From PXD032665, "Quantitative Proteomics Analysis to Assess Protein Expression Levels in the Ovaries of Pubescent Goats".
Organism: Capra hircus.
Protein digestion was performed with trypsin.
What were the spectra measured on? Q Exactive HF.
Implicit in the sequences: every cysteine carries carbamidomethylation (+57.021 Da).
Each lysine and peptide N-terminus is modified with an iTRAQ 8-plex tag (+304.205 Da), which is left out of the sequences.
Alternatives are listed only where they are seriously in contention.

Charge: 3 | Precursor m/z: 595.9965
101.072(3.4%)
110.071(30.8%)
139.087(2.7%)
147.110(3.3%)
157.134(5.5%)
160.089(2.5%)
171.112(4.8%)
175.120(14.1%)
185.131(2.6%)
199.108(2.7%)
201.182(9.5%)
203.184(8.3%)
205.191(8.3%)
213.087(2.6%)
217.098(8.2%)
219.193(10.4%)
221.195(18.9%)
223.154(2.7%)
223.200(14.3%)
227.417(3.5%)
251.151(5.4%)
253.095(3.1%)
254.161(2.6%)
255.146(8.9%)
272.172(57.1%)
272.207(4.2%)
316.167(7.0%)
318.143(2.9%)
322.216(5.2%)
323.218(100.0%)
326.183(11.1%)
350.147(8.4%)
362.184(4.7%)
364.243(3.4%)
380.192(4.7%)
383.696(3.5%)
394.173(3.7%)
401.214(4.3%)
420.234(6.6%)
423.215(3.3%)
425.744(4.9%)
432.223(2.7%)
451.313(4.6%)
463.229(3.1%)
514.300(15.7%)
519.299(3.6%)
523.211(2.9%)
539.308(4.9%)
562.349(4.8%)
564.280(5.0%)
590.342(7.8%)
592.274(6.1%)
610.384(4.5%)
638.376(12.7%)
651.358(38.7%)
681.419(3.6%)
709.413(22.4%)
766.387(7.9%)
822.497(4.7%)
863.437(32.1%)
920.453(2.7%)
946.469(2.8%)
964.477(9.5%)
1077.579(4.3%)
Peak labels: [(110.07, "Imm-H"), (157.13, "int(AI-CO)"), (171.11, "int(VA)"), (175.12, "y1"), (185.13, "int(AI)"), (199.11, "int(TP)"), (213.09, "int(PD)"), (223.15, "int(HL-CO)"), (251.15, "int(HL)"), (253.10, "int(DH)"), (254.16, "y2-H2O"), (255.15, "y2-NH3"), (272.17, "y2"), (326.18, "y5(2+)"), (350.15, "int(PDH)"), (362.18, "int(HLE-H2O)"), (380.19, "int(HLE)"), (383.70, "y6(2+)"), (401.21, "y3"), (423.22, "y7-H2O(2+)"), (432.22, "y7(2+)"), (463.23, "int(PDHL)"), (514.30, "y4"), (539.31, "b2"), (592.27, "int(PDHLE)"), (610.38, "a3"), (638.38, "b3"), (651.36, "y5"), (709.41, "b4"), (766.39, "y6"), (822.50, "b5"), (863.44, "y7"), (946.47, "y8-H2O"), (964.48, "y8"), (1077.58, "y9")]
Sequence: FSVAITPDHLEPR - 99%
PTMs: only the fixed ones; Monoisotopic mass: 1784.9728 Da; Precursor error: -2.9 ppm; Explained intensity: 57%; Cleavages seen: 11 of 12; Observed mass: 1784.968 Da; Peptide ends: one end was not made by the enzyme